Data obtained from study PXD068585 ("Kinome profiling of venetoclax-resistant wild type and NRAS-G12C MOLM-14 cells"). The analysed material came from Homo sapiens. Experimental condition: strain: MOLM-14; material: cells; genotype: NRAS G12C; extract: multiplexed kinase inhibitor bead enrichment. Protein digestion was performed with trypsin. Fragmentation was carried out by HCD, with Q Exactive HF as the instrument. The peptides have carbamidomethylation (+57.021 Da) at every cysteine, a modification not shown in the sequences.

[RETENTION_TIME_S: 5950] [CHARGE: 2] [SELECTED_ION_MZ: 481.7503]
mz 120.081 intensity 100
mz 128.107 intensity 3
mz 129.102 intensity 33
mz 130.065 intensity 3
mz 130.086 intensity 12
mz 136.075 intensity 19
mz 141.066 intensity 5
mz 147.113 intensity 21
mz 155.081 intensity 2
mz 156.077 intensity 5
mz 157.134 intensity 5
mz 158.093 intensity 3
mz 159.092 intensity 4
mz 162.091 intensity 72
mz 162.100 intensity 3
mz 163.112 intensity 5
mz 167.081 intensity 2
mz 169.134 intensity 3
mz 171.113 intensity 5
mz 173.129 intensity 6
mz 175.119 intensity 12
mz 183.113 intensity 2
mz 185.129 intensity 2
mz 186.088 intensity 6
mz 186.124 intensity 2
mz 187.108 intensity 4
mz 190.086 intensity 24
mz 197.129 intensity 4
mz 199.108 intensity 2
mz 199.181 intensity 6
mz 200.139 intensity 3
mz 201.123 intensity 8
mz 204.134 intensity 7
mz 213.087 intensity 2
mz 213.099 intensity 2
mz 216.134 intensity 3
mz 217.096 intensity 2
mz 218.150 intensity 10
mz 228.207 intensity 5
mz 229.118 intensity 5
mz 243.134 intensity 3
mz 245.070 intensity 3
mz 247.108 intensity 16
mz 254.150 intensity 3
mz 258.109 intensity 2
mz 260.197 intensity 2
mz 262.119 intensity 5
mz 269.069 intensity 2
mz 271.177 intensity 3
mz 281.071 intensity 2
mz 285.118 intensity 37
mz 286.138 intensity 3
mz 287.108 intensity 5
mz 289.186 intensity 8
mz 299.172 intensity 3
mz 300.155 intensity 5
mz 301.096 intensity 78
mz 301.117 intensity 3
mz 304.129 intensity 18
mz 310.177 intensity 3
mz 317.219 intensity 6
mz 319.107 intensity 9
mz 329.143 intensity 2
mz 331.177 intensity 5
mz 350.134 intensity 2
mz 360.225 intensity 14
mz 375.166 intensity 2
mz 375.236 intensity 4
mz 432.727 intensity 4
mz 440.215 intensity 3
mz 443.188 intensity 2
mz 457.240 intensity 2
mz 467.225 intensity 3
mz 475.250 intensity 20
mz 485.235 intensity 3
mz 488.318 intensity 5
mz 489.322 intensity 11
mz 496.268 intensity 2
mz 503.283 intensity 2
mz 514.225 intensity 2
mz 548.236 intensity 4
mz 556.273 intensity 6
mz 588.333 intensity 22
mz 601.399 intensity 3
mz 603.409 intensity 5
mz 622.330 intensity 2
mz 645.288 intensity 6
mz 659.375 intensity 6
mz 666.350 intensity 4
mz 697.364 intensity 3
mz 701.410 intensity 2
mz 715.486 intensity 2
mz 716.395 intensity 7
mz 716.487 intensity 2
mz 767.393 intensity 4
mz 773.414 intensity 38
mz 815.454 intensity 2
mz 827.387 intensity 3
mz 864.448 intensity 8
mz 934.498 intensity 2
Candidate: [Acetyl]-FGGALDAAAK
Conf.: fairly confident
PTMs: acetylation on the N-terminus; Formula: C43H67N11O14; Matched intensity: 54%; Bonds covered: 9 of 9; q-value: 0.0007; Protein match: ATP-citrate synthase (ACLY, P53396); Organism: Homo sapiens; Measured neutral mass: 961.486 Da; Order taken from the database: none
Ions assigned:
120.081	F immonium
129.102	y1-H2O
130.086	y1-NH3
147.113	y1
157.134	int. AL-CO
162.091	a1
185.129	int. AL
186.088	int. GGA
190.086	b1
200.139	y2-H2O
201.123	y2-NH3
218.150	y2
229.118	int. LD
247.108	b2
258.109	int. DAA
271.177	y3-H2O
289.186	y3
299.172	int. GGAL
300.155	int. ALD
304.129	b3
329.143	int. DAAA
360.225	y4
375.166	b4
457.240	y5-H2O
475.250	y5
588.333	y6
659.375	y7
716.395	y8
773.414	y9